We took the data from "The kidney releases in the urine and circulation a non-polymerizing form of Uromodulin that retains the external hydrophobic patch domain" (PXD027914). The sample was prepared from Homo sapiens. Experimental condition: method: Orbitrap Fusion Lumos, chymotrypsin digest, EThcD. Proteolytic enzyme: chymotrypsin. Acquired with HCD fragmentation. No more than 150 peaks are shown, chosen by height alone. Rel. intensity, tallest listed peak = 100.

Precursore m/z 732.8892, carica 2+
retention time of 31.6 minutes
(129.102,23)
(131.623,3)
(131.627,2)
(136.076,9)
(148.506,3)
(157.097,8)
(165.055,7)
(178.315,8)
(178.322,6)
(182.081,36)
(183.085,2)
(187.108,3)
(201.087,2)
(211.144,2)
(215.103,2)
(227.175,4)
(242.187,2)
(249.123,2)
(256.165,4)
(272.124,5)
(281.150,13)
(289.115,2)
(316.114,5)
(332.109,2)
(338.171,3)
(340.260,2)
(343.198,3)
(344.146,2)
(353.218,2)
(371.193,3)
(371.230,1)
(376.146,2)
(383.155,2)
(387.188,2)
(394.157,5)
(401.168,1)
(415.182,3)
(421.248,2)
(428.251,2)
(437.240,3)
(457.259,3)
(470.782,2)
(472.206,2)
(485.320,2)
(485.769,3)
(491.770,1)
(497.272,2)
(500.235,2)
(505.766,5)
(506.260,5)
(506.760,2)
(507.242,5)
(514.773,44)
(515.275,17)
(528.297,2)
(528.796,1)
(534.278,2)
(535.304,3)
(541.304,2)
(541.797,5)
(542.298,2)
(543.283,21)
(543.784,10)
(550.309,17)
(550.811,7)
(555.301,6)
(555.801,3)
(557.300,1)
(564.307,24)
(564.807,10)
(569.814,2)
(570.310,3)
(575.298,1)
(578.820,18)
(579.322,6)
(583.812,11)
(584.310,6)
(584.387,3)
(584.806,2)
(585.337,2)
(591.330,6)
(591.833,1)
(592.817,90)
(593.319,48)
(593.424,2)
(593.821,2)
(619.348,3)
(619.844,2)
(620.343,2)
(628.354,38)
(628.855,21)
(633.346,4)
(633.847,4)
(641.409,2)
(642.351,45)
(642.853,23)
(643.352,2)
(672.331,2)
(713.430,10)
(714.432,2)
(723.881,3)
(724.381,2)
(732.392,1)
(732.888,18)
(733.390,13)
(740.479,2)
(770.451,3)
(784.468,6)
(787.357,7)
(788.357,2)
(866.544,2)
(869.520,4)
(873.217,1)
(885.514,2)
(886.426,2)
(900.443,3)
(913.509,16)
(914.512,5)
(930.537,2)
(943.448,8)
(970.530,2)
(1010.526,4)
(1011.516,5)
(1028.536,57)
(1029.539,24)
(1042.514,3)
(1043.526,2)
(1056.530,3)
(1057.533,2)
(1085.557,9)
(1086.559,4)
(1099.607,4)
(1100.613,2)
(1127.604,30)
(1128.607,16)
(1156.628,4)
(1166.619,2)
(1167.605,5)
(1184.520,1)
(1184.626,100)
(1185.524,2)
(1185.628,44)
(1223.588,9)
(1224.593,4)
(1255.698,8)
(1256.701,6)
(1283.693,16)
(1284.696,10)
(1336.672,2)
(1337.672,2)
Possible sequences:
* KISRVEAEDVGVY | high, 99%
Modified residues: none
Monoisotopic mass: 1463.7620 Da
Precursor error: +1.3 ppm
Intensity explained: 73%
Residues whose order the peaks leave open: S3-R4
Marked peaks: 182.081 [y1 +Y]; 281.150 [y2 +V]; 338.171 [y3 +G]; 437.240 [y4 +V]; 1223.588 [y11]; 1336.672 [y12 +I]; 242.187 [b2 +KI]; 485.320 [b4 +SR]; 584.387 [b5 +V]; 713.430 [b6 +E]; 784.468 [b7 +A]; 913.509 [b8 +E]; 457.259 [b8^2+]; 1028.536 [b9 +D]; 514.773 [b9^2+]; 1127.604 [b10 +V]; 564.307 [b10^2+]; 1184.626 [b11 +G]; 592.817 [b11^2+]; 1283.693 [b12 +V]; 642.351 [b12^2+]; 1010.526 [b9-H2O]; 1011.516 [b9-NH3]; 505.766 [b9-H2O^2+]; 506.260 [b9-NH3^2+]; 555.301 [b10-H2O^2+]; 1166.619 [b11-H2O]; 1167.605 [b11-NH3]; 583.812 [b11-H2O^2+]; 633.346 [b12-H2O^2+]; 885.514 [a8]; 1099.607 [a10]; 1156.628 [a11]; 1255.698 [a12]; 723.881 [precursor-H2O^2+]; 732.888 [precursor^2+]; 129.102 [internal-VG-CO]; 157.097 [internal-VG]; 187.108 [internal-DV-CO]; 201.087 [internal-EA]; 215.103 [internal-DV]; 256.165 [internal-VGV]; 272.124 [internal-DVG]; 316.114 [internal-AED]; 344.146 [internal-EDV]; 371.193 [internal-DVGV]; 401.168 [internal-EDVG]; 415.182 [internal-AEDV]; 136.076 [immonium Y]; 183.085 [y1 13C]; 506.760 [b9-NH3^2+ 13C]; 515.275 [b9^2+ 13C]; 555.801 [b10-H2O^2+ 13C]; 564.807 [b10^2+ 13C]; 584.310 [b11-H2O^2+ 13C]; 593.319 [b11^2+ 13C]; 593.821 [b11^2+ 13C2]; 633.847 [b12-H2O^2+ 13C]; 642.853 [b12^2+ 13C]; 643.352 [b12^2+ 13C2]; 714.432 [b6 13C]; 724.381 [precursor-H2O^2+ 13C]; 733.390 [precursor^2+ 13C]; 914.512 [b8 13C]; 1029.539 [b9 13C]; 1100.613 [a10 13C]; 1128.607 [b10 13C]; 1185.628 [b11 13C]; 1224.593 [y11 13C]; 1256.701 [a12 13C]; 1284.696 [b12 13C]; 1337.672 [y12 13C]